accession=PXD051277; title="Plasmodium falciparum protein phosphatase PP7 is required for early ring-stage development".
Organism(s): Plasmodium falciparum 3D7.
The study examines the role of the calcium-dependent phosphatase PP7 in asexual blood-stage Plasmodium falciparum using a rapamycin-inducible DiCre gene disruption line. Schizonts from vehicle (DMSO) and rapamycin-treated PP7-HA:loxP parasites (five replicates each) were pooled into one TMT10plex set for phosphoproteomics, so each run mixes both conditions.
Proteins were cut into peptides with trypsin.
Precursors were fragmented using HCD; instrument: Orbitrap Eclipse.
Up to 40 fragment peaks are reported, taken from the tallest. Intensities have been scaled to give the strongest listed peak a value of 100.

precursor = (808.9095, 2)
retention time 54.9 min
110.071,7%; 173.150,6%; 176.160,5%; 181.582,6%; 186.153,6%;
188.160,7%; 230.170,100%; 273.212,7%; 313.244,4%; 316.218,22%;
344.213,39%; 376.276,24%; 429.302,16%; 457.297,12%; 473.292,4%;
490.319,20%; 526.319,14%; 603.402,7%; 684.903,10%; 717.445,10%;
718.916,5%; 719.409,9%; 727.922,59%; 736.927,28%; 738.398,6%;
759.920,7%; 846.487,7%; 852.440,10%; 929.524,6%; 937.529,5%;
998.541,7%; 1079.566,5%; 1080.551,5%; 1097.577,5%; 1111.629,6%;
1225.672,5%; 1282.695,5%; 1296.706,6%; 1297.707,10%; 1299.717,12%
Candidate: [TMT6plex]-NIS[Phospho]M[Oxidation]ENINK[TMT6plex]
Posterior probability: 99%
PTMs: a TMT 6/10/11-plex tag on the N-terminus, phosphorylation on S3, oxidation on M4 and a TMT 6/10/11-plex tag on K9
Calculated mass: 1615.8047 Da
Error: -0.1 ppm
Explained intensity: 54%
Bond coverage: 7 of 8
Source protein: Uncharacterized protein (PF3D7_1134300, Q8II21)
Protein's organism: Plasmodium falciparum
Residues the ladder does not order: S3-M4
Marked peaks:
230.17 tag ion
316.22 a1
344.21 b1
376.28 y1
429.30 a2
457.30 b2
473.29 y2-NH3
490.32 y2
526.32 b3-H3PO4
603.40 y3
717.45 y4
759.92 precursor-H3PO4++
846.49 y5
929.52 y6-CH4SO